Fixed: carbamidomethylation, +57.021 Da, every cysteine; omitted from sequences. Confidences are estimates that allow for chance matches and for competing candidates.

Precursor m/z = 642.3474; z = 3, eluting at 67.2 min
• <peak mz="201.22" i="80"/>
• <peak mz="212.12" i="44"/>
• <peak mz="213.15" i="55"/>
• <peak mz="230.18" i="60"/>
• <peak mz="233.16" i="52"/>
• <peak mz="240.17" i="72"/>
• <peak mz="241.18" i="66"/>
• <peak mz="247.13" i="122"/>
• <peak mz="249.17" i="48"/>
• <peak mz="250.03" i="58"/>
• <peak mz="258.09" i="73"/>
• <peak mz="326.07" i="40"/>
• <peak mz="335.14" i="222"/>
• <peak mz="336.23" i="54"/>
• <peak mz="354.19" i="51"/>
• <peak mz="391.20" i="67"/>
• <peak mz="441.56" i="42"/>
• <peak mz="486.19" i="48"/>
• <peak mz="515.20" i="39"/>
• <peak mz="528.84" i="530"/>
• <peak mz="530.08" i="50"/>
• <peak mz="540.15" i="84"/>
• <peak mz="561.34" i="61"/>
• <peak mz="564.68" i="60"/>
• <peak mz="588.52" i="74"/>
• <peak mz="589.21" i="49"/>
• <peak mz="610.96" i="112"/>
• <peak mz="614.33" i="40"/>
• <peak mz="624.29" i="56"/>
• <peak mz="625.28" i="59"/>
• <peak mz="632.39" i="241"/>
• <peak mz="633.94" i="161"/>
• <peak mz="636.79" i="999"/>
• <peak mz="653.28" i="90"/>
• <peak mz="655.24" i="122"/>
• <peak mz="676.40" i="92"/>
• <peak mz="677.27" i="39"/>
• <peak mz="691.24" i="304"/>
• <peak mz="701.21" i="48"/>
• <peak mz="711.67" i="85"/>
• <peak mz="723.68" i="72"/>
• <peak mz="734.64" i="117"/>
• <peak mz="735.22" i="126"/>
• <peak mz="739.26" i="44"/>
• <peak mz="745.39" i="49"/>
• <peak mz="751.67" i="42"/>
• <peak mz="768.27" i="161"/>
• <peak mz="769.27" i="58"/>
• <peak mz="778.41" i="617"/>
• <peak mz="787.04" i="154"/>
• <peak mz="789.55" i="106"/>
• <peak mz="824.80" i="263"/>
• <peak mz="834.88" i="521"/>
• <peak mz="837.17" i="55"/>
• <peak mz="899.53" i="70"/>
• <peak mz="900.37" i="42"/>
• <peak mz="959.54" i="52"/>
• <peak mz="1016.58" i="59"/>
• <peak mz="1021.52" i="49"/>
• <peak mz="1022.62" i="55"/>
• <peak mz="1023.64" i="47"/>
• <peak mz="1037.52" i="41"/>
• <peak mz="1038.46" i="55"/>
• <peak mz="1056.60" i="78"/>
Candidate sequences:
1. QELSSPRPQLLLLDCR, 99%
Explained intensity: 46%; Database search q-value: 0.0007; Measured neutral mass: 1924.020 Da; Order taken from the database: Q1-E2, P6-L10, L12-D14, C15-R16
Marked peaks: a2 (230.18) | b2-H2O (240.17) | b2 (258.09) | y2 (335.14) | b3-NH3 (354.19) | b6-H2O (624.29) | precursor-H2O^3+ (636.79) | y5 (676.40) | y5 13C (677.27) | y11^2+ (691.24) | y12^2+ (734.64) | y13^2+ (778.41) | b14-H2O^2+ (787.04) | y6 (789.55) | y14^2+ (834.88)

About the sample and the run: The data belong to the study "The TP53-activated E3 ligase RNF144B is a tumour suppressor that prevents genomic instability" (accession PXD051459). Derived from Mus musculus. Sample conditions: material: oncogene-expressing (E1A, HRas G12V) mouse embryonic fibroblasts; genotype: control shRNA (Renilla); medium: DMEM with 10% FBS. Protease: trypsin. For these measurements the instrument was Orbitrap Eclipse and fragmentation was done by HCD. Fragment m/z values are accurate only to about 0.5.